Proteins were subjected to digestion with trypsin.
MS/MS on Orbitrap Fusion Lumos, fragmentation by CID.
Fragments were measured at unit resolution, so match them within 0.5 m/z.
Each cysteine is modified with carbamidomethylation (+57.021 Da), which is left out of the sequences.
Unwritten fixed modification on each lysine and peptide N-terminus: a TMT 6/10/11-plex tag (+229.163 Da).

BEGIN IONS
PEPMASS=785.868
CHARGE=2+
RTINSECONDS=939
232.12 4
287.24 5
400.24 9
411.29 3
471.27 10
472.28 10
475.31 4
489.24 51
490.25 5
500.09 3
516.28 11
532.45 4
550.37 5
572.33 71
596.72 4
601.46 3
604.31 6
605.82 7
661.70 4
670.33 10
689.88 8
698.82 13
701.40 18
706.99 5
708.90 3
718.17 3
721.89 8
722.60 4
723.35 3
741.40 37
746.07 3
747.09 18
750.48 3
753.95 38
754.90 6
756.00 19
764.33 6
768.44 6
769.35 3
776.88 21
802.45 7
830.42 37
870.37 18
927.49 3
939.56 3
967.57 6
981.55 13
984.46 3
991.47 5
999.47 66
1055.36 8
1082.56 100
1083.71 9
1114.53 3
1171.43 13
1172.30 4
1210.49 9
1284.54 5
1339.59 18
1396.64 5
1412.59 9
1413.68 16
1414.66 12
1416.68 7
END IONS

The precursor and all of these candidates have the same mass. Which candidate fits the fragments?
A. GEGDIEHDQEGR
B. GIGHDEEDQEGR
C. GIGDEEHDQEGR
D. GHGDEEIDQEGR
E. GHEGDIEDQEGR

GIGDEEHDQEGR, candidate C. Matched b and y ion counts: 17 for A, 17 for B, 23 for C, 14 for D and 13 for E.

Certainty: firm
Ion assignments: 232.12 y2 +GR, 489.24 y4 +QE, 604.31 y5 +D, 741.40 y6 +H, 870.37 y7 +E, 999.47 y8 +E, 1114.53 y9 +D, 1171.43 y10 +G, 1284.54 y11 +I, 287.24 b1 +G, 400.24 b2 +I, 572.33 b4 +GD, 701.40 b5 +E, 830.42 b6 +E, 967.57 b7 +H, 1082.56 b8 +D, 1210.49 b9 +Q, 605.82 b9++, 1339.59 b10 +E, 670.33 b10++, 1396.64 b11 +G, 698.82 b11++, 471.27 y4-H2O, 472.28 y4-NH3, 723.35 y6-H2O, 802.45 a6, 939.56 a7, 776.88 precursor-H2O++, 490.25 y4 iso1, 1083.71 b8 iso1, 1172.30 y10 iso1